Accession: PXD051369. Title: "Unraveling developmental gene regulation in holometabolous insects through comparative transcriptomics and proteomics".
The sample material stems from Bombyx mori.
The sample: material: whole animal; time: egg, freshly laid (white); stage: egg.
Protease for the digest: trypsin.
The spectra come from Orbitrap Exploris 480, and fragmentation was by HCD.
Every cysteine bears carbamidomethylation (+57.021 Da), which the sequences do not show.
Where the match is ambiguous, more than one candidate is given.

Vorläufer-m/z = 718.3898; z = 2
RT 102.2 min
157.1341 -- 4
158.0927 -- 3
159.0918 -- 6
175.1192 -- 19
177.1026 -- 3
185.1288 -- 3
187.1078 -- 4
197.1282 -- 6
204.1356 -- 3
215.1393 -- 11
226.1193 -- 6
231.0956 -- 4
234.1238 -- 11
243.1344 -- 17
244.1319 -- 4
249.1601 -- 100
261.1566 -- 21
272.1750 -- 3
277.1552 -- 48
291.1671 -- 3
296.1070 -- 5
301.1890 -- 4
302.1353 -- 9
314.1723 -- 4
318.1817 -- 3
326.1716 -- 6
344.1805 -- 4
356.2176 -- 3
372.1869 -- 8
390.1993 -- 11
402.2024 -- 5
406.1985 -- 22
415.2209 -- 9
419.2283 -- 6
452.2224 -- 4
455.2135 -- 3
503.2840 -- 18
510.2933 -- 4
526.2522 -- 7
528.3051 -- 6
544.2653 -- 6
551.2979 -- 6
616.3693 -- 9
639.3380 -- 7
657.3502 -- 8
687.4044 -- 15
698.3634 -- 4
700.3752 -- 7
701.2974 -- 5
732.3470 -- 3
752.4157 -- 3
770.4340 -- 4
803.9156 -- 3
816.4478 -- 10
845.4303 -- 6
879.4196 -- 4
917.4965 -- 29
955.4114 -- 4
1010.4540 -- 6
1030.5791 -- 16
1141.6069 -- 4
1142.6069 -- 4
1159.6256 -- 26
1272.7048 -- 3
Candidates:
#1 YLELTEALLENK (99%)
Molecular formula: C65H106N14O22 | Theoretical neutral mass: 1434.7606 Da | Precursor mass error: +3.1 ppm | Observed mass: 1434.765 Da | Residues whose order the peaks leave open: N11-K12
Labelled peaks:
y2 +NK	261.1566
y3 +E	390.1993
y4 +L	503.2840
y5 +L	616.3693
y6 +A	687.4044
y7 +E	816.4478
y8 +T	917.4965
y9 +L	1030.5791
y10 +E	1159.6256
y11 +L	1272.7048
b2 +YL	277.1552
b3 +E	406.1985
y2-NH3	244.1319
y3-H2O	372.1869
y10-H2O	1141.6069
y10-NH3	1142.6069
a2	249.1601
int(AL-CO)	157.1341
int(AL)	185.1288
int(LT-H2O)	197.1282
int(LT)	215.1393
int(LE)	243.1344
int(TEA)	302.1353
int(EAL)	314.1723
int(ELT-H2O)	326.1716
int(ELT)	344.1805
int(LEL)	356.2176
int(LTEA)	415.2209